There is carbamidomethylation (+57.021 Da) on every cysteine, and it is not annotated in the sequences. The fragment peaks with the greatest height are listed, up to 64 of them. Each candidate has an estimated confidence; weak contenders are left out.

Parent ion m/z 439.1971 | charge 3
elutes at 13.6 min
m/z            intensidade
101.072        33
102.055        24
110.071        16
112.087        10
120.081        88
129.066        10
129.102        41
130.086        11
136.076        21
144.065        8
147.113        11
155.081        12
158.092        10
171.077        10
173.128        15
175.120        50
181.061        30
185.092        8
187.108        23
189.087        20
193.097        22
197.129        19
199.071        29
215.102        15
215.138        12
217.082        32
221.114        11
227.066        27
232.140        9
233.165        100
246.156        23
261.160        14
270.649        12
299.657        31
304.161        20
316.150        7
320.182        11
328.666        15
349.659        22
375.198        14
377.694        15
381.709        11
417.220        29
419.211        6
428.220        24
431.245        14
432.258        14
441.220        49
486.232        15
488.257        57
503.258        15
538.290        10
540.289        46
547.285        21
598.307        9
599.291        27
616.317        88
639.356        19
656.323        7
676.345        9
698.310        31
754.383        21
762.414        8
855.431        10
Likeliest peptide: EDDTTDVVHER - secure
Calculated mass: 1314.5688 Da
Precursor mass error: +0.5 ppm
Protein match: Uncharacterized protein (MXAN_7233, Q1CW77)
Species: Myxococcus xanthus
Ion assignments: {"102.055": "a1", "110.071": "H immonium", "112.087": "R-NH3 immonium", "158.092": "y1-NH3", "175.120": "y1", "217.082": "a2", "221.114": "y3++", "227.066": "b2-H2O", "270.649": "y4++", "304.161": "y2", "316.150": "internal-TDV", "320.182": "y5++", "377.694": "y6++", "419.211": "y7-H2O++", "428.220": "y7++", "441.220": "y3", "540.289": "y4", "639.356": "y5", "754.383": "y6", "855.431": "y7"}

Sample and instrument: The sample was obtained from Myxococcus xanthus DK 1622. The study asks how PilY1 and four minor pilins contribute to type IVa pilus extension in Myxococcus xanthus. Label-free proteomics was used on whole-cell extracts of cells grown on CTT agar and on pull-downs of tagged PilY1.3 or PilW3 against tagged GFP controls, to find interaction partners within the pilus machine. Recorded for this sample: strain: DK1622 derivative. The peptides result from digestion with trypsin. The spectra were recorded on Q Exactive.